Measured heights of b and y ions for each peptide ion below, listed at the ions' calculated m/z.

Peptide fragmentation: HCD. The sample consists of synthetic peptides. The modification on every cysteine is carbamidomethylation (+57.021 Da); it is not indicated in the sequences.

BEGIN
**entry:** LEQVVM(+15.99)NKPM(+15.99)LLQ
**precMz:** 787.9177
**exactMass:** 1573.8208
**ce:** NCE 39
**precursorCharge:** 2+
m/z, intensity, assignment
147.08, 669, y(1)
243.13, 779, b(2)
260.16, 340, y(2)
371.19, 999, b(3)
373.24, 20, y(3)
470.26, 200, b(4)
520.28, 20, y(4)
569.33, 50, b(5)
617.33, 380, y(5)
716.36, 30, b(6)
745.43, 60, y(6)
859.47, 50, y(7)
1006.51, 50, y(8)
1105.57, 40, y(9)
END

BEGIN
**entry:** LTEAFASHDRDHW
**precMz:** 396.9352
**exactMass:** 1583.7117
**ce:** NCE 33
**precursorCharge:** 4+
m/z, intensity, assignment
205.10, 589, y(1)
215.14, 490, b(2)
289.13, 40, y(6)^3
307.15, 40, y(4)^2
318.14, 60, y(7)^3
341.82, 40, y(8)^3
342.16, 509, y(2)
344.18, 150, b(3)
364.66, 50, y(5)^2
390.84, 70, y(9)^3
414.52, 10, y(10)^3
415.22, 110, b(4)
433.19, 739, y(6)^2
457.18, 50, y(3)
476.70, 999, y(7)^2
512.22, 989, y(8)^2
585.76, 430, y(9)^2
613.28, 270, y(4)
621.28, 450, y(10)^2
622.29, 100, b(11)^2
685.80, 80, y(11)^2
728.31, 390, y(5)
865.37, 250, y(6)
952.40, 310, y(7)
1023.44, 260, y(8)
1170.51, 20, y(9)
END

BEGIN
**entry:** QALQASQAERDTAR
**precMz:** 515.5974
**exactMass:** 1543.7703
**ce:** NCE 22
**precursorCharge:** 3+
m/z, intensity, assignment
200.10, 87, b(2)
309.67, 12, y(5)^2
313.19, 112, b(3)
347.20, 12, y(3)
374.19, 25, y(6)^2
409.71, 50, y(7)^2
473.74, 62, y(8)^2
517.25, 512, y(9)^2
552.77, 999, y(10)^2
616.80, 537, y(11)^2
673.34, 412, y(12)^2
708.86, 75, y(13)^2
END

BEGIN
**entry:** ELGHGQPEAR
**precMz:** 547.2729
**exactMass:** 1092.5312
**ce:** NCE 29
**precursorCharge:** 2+
m/z, intensity, assignment
175.12, 250, y(1)
243.13, 31, b(2)
246.16, 156, y(2)
397.70, 562, y(7)^2
426.21, 718, y(8)^2
437.21, 187, b(4)
472.25, 562, y(4)
482.75, 219, y(9)^2
494.24, 62, b(5)
600.31, 156, y(5)
622.29, 125, b(6)
657.33, 999, y(6)
794.39, 62, y(7)
851.41, 312, y(8)
END

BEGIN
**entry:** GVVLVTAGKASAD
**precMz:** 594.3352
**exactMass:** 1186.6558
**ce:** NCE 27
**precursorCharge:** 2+
m/z, intensity, assignment
134.04, 50, y(1)
157.10, 100, b(2)
205.08, 90, y(2)
256.17, 729, b(3)
292.11, 20, y(3)
360.68, 10, y(8)^2
363.15, 30, y(4)
369.25, 569, b(4)
466.76, 20, y(10)^2
468.32, 220, b(5)
491.25, 60, y(5)
516.29, 60, y(11)^2
548.27, 430, y(6)
569.37, 60, b(6)
619.30, 330, y(7)
640.40, 50, b(7)
697.42, 10, b(8)
720.35, 999, y(8)
819.42, 509, y(9)
825.52, 10, b(9)
896.56, 50, b(10)
932.50, 240, y(10)
983.59, 80, b(11)
1031.57, 40, y(11)
1054.63, 10, b(12)
END

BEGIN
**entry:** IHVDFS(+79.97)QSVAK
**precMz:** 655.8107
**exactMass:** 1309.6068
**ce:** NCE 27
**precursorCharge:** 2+
m/z, intensity, assignment
147.11, 90, y(1)
218.15, 160, y(2)
251.15, 999, b(2)
317.22, 30, y(3)
350.22, 350, b(3)
404.25, 60, y(4)
465.25, 100, b(4)
532.31, 70, y(5)
599.27, 589, y(10)^2
612.31, 30, b(5)
699.31, 40, y(6)
846.38, 60, y(7)
961.40, 230, y(8)
1060.47, 589, y(9)
1093.47, 20, b(9)
1164.51, 40, b(10)
END

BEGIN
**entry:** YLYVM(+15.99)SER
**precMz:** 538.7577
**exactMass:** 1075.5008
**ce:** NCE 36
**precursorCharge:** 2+
m/z, intensity, assignment
175.12, 333, y(1)
277.15, 638, b(2)
304.16, 55, y(2)
319.15, 55, y(5)^2
391.19, 250, y(3)
440.22, 55, b(3)
538.23, 638, y(4)
637.30, 666, y(5)
800.36, 999, y(6)
913.44, 139, y(7)
END

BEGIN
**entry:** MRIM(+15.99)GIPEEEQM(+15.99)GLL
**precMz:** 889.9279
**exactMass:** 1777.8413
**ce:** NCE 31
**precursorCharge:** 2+
m/z, intensity, assignment
132.10, 10, y(1)
245.19, 30, y(2)
288.15, 30, b(2)
401.23, 10, b(3)
449.24, 20, y(4)
537.26, 20, b(9)^2
548.27, 70, b(4)
577.30, 30, y(5)
601.78, 30, b(10)^2
605.29, 50, b(5)
665.81, 60, b(11)^2
718.37, 999, b(6)
739.33, 100, b(12)^2
767.84, 80, b(13)^2
815.43, 10, b(7)
824.38, 20, b(14)^2
944.47, 90, b(8)
1061.48, 130, y(9)
1073.51, 100, b(9)
1174.57, 20, y(10)
1202.55, 140, b(10)
1330.61, 110, b(11)
1534.67, 20, b(13)
END

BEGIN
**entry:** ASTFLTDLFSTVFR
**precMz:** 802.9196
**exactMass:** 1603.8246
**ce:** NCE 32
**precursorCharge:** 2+
m/z, intensity, assignment
159.08, 40, b(2)
175.12, 170, y(1)
260.12, 100, b(3)
322.19, 130, y(2)
407.19, 80, b(4)
421.26, 70, y(3)
520.28, 30, b(5)
522.30, 110, y(4)
609.34, 330, y(5)
621.32, 20, b(6)
673.36, 10, y(11)^2
736.35, 20, b(7)
756.40, 490, y(6)
849.44, 10, b(8)
869.49, 420, y(7)
984.51, 410, y(8)
1085.56, 999, y(9)
1198.65, 420, y(10)
1345.72, 110, y(11)
1446.76, 20, y(12)
END

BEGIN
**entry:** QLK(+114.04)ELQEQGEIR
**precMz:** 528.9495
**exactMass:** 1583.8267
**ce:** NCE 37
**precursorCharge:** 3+
m/z, intensity, assignment
175.12, 410, y(1)
242.15, 100, b(2)
288.20, 759, y(2)
363.71, 20, b(5)^2
417.25, 100, y(3)
474.27, 999, y(4)
484.29, 60, b(3)
551.28, 40, y(9)^2
602.33, 739, y(5)
613.33, 60, b(4)
649.32, 10, b(10)^2
672.35, 20, y(10)^2
726.41, 50, b(5)
731.37, 819, y(6)
859.43, 160, y(7)
972.51, 90, y(8)
1101.55, 50, y(9)
END

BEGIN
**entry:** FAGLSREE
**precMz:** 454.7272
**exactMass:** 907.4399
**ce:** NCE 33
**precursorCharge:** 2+
m/z, intensity, assignment
219.11, 170, b(2)
276.13, 80, b(3)
433.20, 30, y(3)
520.24, 230, y(4)
632.35, 20, b(6)
633.32, 90, y(5)
690.34, 999, y(6)
761.38, 490, y(7)
END

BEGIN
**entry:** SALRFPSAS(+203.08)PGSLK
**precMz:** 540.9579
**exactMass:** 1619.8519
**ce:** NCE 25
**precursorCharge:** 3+
m/z, intensity, assignment
147.11, 280, y(1)
159.08, 290, b(2)
251.16, 150, y(5)^2
260.20, 60, y(2)
336.70, 70, b(6)^2
380.21, 50, b(7)^2
428.26, 140, b(4)
501.30, 999, y(5)
575.33, 230, b(5)
675.36, 150, y(11)^2
731.90, 490, y(12)^2
759.41, 80, b(7)
830.45, 230, b(8)
END

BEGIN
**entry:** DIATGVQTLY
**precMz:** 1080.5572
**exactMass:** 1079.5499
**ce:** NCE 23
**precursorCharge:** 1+
m/z, intensity, assignment
182.08, 22, y(1)
295.17, 22, y(2)
300.16, 22, b(3)
396.21, 22, y(3)
401.20, 65, b(4)
458.22, 141, b(5)
524.27, 510, y(4)
557.29, 597, b(6)
623.34, 54, y(5)
680.36, 43, y(6)
685.35, 413, b(7)
781.41, 293, y(7)
786.40, 847, b(8)
852.45, 206, y(8)
899.48, 999, b(9)
END